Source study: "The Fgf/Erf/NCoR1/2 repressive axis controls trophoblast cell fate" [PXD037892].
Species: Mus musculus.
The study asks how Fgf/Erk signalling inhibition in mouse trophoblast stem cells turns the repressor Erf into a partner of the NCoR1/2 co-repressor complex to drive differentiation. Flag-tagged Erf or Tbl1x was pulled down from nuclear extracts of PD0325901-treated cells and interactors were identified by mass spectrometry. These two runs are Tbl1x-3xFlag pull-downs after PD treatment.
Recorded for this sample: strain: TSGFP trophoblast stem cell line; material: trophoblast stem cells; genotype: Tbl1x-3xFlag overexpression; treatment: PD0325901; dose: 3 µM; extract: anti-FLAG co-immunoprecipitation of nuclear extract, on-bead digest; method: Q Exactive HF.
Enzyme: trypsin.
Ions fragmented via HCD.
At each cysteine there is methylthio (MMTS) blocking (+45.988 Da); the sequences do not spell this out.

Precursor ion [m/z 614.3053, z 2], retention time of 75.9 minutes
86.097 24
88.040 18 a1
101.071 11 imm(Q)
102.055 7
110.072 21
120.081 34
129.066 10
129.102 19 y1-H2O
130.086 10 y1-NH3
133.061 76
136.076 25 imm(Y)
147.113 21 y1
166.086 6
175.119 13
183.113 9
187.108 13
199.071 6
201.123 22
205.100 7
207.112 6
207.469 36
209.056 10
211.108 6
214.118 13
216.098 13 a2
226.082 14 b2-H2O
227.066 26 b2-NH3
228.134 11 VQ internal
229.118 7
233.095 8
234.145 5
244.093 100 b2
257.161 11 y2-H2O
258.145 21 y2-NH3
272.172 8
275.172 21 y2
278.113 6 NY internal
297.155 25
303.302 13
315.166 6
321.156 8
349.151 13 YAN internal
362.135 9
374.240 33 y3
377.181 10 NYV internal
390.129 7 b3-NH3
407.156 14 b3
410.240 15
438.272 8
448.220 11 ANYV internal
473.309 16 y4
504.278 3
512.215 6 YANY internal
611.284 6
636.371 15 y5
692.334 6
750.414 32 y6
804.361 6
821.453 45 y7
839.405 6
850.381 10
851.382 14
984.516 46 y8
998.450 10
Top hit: DQYANYVVQK
Posterior probability: 99%
Runners-up: none
Modified residues: none
Matched intensity: 54%
Bond coverage: 8 of 9
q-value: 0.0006